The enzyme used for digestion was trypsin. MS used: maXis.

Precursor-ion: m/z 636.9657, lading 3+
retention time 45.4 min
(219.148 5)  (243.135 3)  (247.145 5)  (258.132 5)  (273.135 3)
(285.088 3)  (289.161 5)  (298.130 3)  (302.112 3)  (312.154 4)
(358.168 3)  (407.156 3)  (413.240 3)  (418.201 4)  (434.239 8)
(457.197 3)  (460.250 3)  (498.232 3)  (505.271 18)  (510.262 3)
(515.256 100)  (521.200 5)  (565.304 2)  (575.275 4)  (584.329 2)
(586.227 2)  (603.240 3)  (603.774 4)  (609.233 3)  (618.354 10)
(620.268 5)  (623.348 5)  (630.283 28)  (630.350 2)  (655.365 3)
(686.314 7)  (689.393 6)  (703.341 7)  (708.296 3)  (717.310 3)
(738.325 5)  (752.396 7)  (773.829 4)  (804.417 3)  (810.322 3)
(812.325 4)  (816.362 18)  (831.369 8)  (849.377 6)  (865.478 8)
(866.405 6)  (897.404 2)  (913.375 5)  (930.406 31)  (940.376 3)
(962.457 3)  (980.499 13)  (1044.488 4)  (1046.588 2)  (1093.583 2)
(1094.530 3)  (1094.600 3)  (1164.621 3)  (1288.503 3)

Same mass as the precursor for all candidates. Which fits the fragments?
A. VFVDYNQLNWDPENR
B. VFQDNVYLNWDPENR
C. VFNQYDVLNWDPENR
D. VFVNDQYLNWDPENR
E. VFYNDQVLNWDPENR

Answer D: VFVNDQYLNWDPENR. Counting the matched b and y ions gives 9 for A, 11 for B, 9 for C, 13 for D and 9 for E.

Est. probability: 99%
Assignments: 515.26 is y4, 930.41 is y7, 630.28 is y5, 816.36 is y6, 686.31 is b6-NH3, 703.34 is b6, 866.41 is b7, 849.38 is b7-NH3, 219.15 is a2, 247.15 is b2, 289.16 is y2, 913.38 is y7-NH3, 521.20 is internal NDQY, 258.13 is y4^2, 603.77 is y9^2, 773.83 is y12-NH3^2, 575.28 is b5, 418.20 is y3, 457.20 is y7-NH3^2, 498.23 is y4-NH3, 460.25 is b4, 962.46 is b8-NH3, 302.11 is internal WD, 407.16 is internal DQY